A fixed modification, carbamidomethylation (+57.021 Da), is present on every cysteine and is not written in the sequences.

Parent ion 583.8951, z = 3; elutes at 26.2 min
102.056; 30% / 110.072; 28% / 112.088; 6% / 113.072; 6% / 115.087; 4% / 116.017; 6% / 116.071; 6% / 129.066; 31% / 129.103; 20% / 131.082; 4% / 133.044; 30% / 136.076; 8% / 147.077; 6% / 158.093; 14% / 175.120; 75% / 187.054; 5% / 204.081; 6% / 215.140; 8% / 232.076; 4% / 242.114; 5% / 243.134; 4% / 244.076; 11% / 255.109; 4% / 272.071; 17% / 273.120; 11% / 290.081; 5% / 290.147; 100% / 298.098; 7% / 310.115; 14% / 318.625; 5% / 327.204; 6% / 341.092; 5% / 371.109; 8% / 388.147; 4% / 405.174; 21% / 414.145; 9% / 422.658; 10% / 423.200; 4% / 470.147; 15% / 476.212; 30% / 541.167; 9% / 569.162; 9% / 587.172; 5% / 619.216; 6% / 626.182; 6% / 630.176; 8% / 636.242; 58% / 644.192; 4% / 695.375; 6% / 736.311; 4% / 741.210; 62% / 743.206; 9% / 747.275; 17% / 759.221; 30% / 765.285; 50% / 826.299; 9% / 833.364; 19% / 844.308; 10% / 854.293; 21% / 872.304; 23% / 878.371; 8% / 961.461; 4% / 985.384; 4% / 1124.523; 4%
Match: ECCHGDLLECADDR
Confidence: firm
Modified residues: only the fixed ones
Molecular formula: C66H104N22O28S3
Monoisotopic mass: 1748.6553 Da
Precursor mass error: +4.7 ppm
Bonds covered: 11 of 13
Residues whose order the peaks leave open: E1-C2, C3-H4
Assignments: 102.06 (a1) | 110.07 (immonium H) | 112.09 (immonium R-NH3) | 133.04 (immonium C(cam)) | 158.09 (y1-NH3) | 175.12 (y1) | 204.08 (internal-CA-CO) | 215.14 (internal-LE-CO) | 232.08 (internal-CA) | 243.13 (internal-LE) | 272.07 (b2-H2O) | 273.12 (y2-NH3) | 290.08 (b2) | 290.15 (y2) | 298.10 (internal-CH) | 310.12 (y5-NH3(2+)) | 318.63 (y5(2+)) | 371.11 (b6-H2O(2+)) | 388.15 (y3-NH3) | 405.17 (y3) | 423.20 (internal-HGDL) | 470.15 (internal-CHGD) | 476.21 (y4) | 569.16 (b4-H2O) | 587.17 (b4) | 619.22 (y5-NH3) | 626.18 (b5-H2O) | 636.24 (y5) | 644.19 (b5) | 741.21 (b6-H2O) | 747.28 (y6-H2O) | 759.22 (b6) | 765.29 (y6) | 844.31 (a7) | 854.29 (b7-H2O) | 872.30 (b7) | 878.37 (y7) | 985.38 (b8)

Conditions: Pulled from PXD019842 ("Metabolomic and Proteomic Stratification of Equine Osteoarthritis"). The biological material was derived from Equus caballus. Synovial fluid treated with hyaluronidase and filtered; native or ProteoMiner-depleted; trypsin (plus Lys-C for depleted) digestion; nanoLC Q Exactive, 60, 90 or 120 min gradients. Sample details: material: synovial fluid; extract: native (no depletion). The peptides result from digestion with trypsin. Instrument used: Q Exactive.